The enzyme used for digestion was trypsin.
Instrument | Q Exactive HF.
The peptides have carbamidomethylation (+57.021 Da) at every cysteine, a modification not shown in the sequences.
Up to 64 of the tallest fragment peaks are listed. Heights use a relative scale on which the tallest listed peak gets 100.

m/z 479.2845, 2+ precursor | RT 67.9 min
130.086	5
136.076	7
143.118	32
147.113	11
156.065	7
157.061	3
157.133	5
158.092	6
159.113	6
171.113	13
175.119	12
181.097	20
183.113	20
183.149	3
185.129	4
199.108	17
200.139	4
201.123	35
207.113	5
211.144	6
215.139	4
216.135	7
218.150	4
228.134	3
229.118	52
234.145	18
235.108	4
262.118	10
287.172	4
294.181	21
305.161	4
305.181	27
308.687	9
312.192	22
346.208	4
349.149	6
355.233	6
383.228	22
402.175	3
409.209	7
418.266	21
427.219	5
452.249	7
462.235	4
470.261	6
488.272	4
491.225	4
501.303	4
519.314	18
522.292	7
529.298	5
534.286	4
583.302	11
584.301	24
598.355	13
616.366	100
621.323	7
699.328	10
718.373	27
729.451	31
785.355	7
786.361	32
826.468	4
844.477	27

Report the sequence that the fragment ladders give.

The neutral mass calculated from the precursor m/z 479.2845 and charge 2+ is 956.554 Da.

y ladder as read from the C-terminus, with water plus a proton (19.018) as the base:
y1 147.113: +128.095 = K
y2 234.145: +87.032 = S
y3 305.181: +71.036 = A
y4 418.266: +113.085 = L/I
y5 519.314: +101.048 = T
y6 616.366: +97.052 = P
y7 729.451: +113.085 = L/I
y8 844.477: +115.026 = D
Last y ion to MH+: 113.08 = L/I

Peptide matched to the spectrum: IDLPTLASK, computed mass 956.554 Da. The steps do not tell L from I, so the letters chosen there are not shown by the ladders.

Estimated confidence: 99%
Peak identities: 616.366 y6 | 229.118 b2 | 201.123 a2 | 729.451 y7 | 844.477 y8 | 305.181 y3 | 312.192 int LPT | 383.228 int PTLA | 294.181 int LPT-H2O | 418.266 y4 | 181.097 int PT-H2O | 519.314 y5 | 234.145 y2 | 199.108 int PT | 171.113 int PT-CO | 598.355 y6-H2O | 147.113 y1 | 308.687 y6 2+ | 216.135 y2-H2O | 522.292 b5-H2O | 470.261 int PTLAS | 211.144 int LP | 130.086 y1-NH3 | 427.219 int DLPT | 157.133 int LA-CO | 287.172 y3-H2O | 501.303 y5-H2O | 215.139 int TL | 826.468 y8-H2O | 185.129 int LA | 183.149 int LP-CO
Probably co-isolated: AASFNIIPSSTGAAK (3+, m/z 478.92): 218.150 y2 | 346.208 y4 | 491.225 b5 | 534.286 y6 | 621.323 y7 | 718.373 y8